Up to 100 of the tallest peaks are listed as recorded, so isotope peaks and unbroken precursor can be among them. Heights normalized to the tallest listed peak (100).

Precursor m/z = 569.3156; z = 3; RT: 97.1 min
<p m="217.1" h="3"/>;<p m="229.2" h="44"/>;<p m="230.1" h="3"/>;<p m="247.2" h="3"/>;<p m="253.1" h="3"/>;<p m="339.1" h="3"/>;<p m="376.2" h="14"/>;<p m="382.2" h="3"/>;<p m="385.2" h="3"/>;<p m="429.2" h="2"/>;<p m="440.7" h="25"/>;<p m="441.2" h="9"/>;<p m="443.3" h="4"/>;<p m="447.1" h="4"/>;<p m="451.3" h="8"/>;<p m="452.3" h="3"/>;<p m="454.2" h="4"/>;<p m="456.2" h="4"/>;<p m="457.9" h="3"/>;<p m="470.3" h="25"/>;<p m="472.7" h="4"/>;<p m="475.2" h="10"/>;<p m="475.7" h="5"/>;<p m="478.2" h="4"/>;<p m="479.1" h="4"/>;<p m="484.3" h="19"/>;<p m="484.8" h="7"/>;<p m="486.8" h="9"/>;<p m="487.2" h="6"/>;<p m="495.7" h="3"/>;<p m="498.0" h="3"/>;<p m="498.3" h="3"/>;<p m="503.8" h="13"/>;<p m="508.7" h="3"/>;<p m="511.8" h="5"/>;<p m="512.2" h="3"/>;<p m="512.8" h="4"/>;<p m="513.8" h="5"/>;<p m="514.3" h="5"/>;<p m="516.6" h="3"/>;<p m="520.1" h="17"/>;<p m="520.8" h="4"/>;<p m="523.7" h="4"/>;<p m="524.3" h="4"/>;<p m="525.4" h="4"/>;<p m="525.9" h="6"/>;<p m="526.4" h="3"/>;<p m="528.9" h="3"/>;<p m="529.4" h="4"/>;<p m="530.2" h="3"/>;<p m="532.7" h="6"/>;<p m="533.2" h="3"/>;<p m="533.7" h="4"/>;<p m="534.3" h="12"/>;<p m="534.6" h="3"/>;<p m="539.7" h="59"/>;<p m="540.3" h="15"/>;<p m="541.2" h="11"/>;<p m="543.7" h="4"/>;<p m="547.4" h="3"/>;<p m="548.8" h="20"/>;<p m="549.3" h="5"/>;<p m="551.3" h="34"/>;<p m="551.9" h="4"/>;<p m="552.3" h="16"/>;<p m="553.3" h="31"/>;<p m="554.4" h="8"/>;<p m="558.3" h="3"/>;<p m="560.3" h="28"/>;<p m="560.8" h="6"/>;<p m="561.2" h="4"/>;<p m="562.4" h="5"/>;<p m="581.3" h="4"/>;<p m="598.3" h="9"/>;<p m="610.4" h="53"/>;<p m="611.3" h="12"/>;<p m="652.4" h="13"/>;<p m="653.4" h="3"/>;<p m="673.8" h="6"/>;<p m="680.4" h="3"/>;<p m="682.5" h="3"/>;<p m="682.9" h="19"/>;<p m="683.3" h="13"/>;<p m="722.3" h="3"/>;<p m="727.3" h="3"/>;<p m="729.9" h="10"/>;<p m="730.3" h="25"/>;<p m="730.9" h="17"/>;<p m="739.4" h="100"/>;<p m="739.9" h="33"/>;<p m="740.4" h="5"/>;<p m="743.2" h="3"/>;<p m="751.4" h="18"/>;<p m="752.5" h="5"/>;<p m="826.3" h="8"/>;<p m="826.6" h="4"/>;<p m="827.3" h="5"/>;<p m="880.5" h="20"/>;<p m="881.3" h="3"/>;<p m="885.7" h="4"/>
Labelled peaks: 229.2: y2+, 456.2: y5+, 610.4: y7+, 652.4: b3+, 751.4: b4+, 880.5: b5+, 548.8: b7++, 682.9: b11++, 539.7: b7-H2O++, 730.3: b12-H2O++, 553.3: y6+ or b2+, 739.4: y8+ or b12++, 611.3: y7+ iso1, 653.4: b3+ iso1, 752.5: b4+ iso1
Peptide candidates:
* (tmtpro)-FTVVESEGPGGLPL	almost certain
Calculated mass: 1704.9259 Da
Error: -0.5 ppm
Intensity explained: 42%
Cleavages seen: 7 of 13
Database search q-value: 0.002
Measured neutral mass: 1704.925 Da
Termini: one end was not made by the enzyme
Residues whose order the peaks leave open: F1-V3, S6-E7, G8-P9, P13-L14

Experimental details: The specimen is from Streptomyces formicae. The study examines how the formicamycin biosynthetic gene cluster in Streptomyces formicae is regulated by its pathway-specific regulators, including the redox-sensitive MarR-family repressor ForJ. Whole-cell proteomics compared wild type with a forJ deletion mutant grown on solid medium, using TMT16plex multiplexing with high-pH reversed-phase fractionation. Sample conditions: material: whole-cell biomass; medium: SFM agar; time: 5 days growth. Digestion enzyme: trypsin. The peptide ions were fragmented by CID; the mass spectrometer was Orbitrap Eclipse. The fragment scans are low resolution (about ±0.5 m/z).